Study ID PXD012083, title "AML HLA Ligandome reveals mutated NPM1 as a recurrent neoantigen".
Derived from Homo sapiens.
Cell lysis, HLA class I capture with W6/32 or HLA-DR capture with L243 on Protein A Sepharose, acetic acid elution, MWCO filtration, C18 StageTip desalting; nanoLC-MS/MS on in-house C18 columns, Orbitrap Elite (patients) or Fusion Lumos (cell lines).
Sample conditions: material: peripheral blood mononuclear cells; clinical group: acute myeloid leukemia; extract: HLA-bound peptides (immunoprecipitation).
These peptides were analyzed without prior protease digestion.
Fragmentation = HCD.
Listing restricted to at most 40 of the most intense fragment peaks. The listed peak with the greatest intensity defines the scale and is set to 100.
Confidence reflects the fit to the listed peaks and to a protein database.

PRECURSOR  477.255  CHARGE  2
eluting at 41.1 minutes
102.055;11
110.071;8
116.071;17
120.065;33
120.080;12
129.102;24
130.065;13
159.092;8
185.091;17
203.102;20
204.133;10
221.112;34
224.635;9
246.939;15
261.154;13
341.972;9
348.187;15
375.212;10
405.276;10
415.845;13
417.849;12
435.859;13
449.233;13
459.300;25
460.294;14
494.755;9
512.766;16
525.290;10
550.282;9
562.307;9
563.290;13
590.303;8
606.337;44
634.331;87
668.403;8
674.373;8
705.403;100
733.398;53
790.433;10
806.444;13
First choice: FARSTAVTT - almost certain, 99%
Theoretical neutral mass: 952.4978 Da
Share of listed intensity explained: 55%
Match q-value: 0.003
Protein match: RNA-binding protein Raly (RALY, Q9UKM9)
Location: 167-175
Taxon: Homo sapiens
Observed mass: 952.495 Da
Assigned peaks:
* 102.055 = y1-H2O
* 120.065 = y1
* 120.080 = immonium F
* 203.102 = y2-H2O
* 221.112 = y2
* 375.212 = b3
* 563.290 = b5
* 606.337 = a6
* 634.331 = b6
* 705.403 = a7
* 733.398 = b7
* 806.444 = y8